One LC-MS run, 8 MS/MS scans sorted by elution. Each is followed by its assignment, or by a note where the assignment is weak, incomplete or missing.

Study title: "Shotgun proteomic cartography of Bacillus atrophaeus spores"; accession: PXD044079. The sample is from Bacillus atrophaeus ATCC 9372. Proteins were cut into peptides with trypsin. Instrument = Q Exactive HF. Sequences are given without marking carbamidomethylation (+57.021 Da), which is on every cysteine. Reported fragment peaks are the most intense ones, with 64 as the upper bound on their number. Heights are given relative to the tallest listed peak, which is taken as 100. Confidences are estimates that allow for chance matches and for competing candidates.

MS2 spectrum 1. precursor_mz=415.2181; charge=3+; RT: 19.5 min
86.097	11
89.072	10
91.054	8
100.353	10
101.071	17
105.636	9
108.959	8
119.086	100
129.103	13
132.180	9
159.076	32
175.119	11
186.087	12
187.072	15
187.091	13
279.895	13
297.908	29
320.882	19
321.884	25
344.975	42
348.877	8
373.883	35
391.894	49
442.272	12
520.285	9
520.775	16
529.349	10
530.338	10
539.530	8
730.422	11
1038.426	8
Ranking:
1. DAQAQAEQVKR (confidence 0.90)
Calculated monoisotopic mass: 1242.6317 Da
Precursor error: +0.6 ppm
Fragment annotation: y1 175.119, y4 530.338, y6 730.422, b2 187.072, y9-18(2+) 520.285, y9-17(2+) 520.775, a2 159.076, imm(Q) 101.071

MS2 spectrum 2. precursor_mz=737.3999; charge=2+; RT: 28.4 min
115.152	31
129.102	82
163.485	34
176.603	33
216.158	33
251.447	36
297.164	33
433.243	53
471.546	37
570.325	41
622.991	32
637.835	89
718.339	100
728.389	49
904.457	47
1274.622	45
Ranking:
1. AKGEAIKDVENATK (confidence 0.60)
Fragment annotation: y4 433.243, y8 904.457, y12(2+) 637.835, b6 570.325, y1-18 129.102, precursor-18(2+) 728.389

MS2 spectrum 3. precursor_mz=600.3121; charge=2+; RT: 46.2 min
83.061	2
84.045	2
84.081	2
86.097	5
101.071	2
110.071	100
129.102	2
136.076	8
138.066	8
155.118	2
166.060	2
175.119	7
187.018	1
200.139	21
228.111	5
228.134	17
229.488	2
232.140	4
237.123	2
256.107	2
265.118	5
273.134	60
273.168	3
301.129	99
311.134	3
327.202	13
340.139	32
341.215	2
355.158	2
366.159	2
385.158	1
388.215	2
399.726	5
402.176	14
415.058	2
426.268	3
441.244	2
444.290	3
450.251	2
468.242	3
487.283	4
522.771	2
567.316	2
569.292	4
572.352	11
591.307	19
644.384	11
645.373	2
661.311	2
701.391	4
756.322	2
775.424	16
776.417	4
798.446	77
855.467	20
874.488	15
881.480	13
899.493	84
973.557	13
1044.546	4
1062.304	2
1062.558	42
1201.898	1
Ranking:
1. HYTPEQLVGR (confidence 0.99)
Calculated monoisotopic mass: 1198.6095 Da
Precursor error: +0.1 ppm
Fragment annotation: y1 175.119, y2 232.140, y4 444.290, y5 572.352, y6 701.391, y7 798.446, y7(2+) 399.726, y8 899.493, y8(2+) 450.251, y9 1062.558, b2 301.129, b3 402.176, b6 756.322, y8-18 881.480, y8-18(2+) 441.244, y9-18 1044.546, y9-18(2+) 522.771, a2 273.134, precursor-18(2+) 591.307, internal YT-28 237.123, internal YT 265.118, internal QLV 341.215, internal PEQ 355.158, internal PEQL 468.242, internal PEQLV 567.316, imm(E-18) 84.045, imm(L/I) 86.097, imm(Q) 101.071, imm(H) 110.071, imm(Y) 136.076
Another precursor seems to contribute: NIVVMGVANKR (2+, m/z 600.85): b2 228.134, b3 327.202, b4 426.268, y6 644.384, y7 775.424, y8 874.488, y9 973.557

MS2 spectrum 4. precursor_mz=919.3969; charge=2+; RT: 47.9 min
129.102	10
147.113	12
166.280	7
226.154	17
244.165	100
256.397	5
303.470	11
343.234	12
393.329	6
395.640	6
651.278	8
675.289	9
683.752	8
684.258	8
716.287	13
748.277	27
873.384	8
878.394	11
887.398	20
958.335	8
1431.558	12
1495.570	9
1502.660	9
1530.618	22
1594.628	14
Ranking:
1. GTFTMHM(+15.99)DHYEEVPK (confidence 0.75)
2. GTFTM(+15.99)HMDHYEEVPK (confidence 0.15)
The site of the modification is ambiguous.
Fragment annotation (first sequence): y1 147.113, y2 244.165, y3 343.234, b6 675.289, b11(2+) 683.752, b12 1495.570, b12(2+) 748.277, b13 1594.628, y1-18 129.102, y2-18 226.154, b12-64 1431.558, precursor-64(2+) 887.398, b11(2+)+i 684.258

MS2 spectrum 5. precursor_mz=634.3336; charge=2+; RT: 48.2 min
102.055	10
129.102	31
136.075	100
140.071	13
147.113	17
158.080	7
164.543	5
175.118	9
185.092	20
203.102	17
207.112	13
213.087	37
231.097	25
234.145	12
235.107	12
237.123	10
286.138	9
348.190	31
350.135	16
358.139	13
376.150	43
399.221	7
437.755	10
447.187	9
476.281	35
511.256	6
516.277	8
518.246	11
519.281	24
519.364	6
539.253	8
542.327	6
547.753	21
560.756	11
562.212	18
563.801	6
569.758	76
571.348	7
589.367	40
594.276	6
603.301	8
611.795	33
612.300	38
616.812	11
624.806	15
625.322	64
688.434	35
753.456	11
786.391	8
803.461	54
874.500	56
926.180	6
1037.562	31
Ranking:
1. ETYADVIKNSK (confidence 0.90)
Calculated monoisotopic mass: 1266.6456 Da
Precursor error: +5.6 ppm
Fragment annotation: y1 147.113, y2 234.145, y3 348.190, y4 476.281, y5 589.367, y6 688.434, y7 803.461, y8 874.500, y8(2+) 437.755, y9 1037.562, y9(2+) 519.281, b2 231.097, y1-18 129.102, b2-18 213.087, b3-18 376.150, b4-18 447.187, b5-18 562.212, a1 102.055, a2 203.102, precursor-18(2+) 625.322, internal YA-28 207.112, internal YA 235.107, internal ADV 286.138, internal YAD 350.135, internal ADVI 399.221, imm(Y) 136.075

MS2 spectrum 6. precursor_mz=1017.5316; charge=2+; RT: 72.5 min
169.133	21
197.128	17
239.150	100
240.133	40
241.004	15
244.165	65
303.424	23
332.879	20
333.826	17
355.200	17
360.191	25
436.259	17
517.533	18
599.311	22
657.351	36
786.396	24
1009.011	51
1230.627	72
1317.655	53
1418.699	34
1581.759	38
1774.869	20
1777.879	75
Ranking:
1. QKPVYTSPAYIEGNIEPK (confidence 0.90)
Calculated monoisotopic mass: 2033.0470 Da
Precursor error: +0.8 ppm
Fragment annotation: y2 244.165, y6 657.351, y7 786.396, y11 1230.627, y12 1317.655, y13 1418.699, y14 1581.759, y16 1777.879, y3-18 355.200, b2-18 239.150, b2-17 240.133, b4-17 436.259, b5-17 599.311, precursor-17(2+) 1009.011, internal PV-28 169.133, internal PV 197.128, internal PVY 360.191

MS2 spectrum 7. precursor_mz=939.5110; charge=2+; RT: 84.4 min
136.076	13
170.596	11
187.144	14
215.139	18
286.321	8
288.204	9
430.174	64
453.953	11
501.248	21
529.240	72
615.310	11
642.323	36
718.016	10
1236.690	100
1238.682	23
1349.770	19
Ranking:
1. YEHVIPQIVAIEQNPK (confidence 0.90)
Calculated monoisotopic mass: 1877.0047 Da
Precursor error: +1.5 ppm
Fragment annotation: y5 615.310, y11 1236.690, y12 1349.770, b3 430.174, b4 529.240, b5 642.323, a4 501.248, imm(Y) 136.076

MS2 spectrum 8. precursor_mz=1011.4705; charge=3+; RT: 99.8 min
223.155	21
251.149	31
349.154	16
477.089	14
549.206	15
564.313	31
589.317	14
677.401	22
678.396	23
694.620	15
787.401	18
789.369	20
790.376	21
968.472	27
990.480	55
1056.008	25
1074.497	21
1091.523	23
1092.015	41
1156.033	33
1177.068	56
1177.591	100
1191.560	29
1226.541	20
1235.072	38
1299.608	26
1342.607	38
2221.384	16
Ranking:
1. ANYSQSAEAGTEYSRTELAGEVEAELEK (confidence 0.90)
Calculated monoisotopic mass: 3031.3894 Da
Precursor error: +0.1 ppm
Fragment annotation: y5 589.317, y14(2+) 787.401, y19(2+) 1056.008, y20(2+) 1091.523, y21(2+) 1156.033, y22(2+) 1191.560, y23(2+) 1235.072, y25(2+) 1342.607, b3 349.154, y12-17 1299.608, y17-17(2+) 968.472, y23-17(2+) 1226.541, y20(2+)+i 1092.015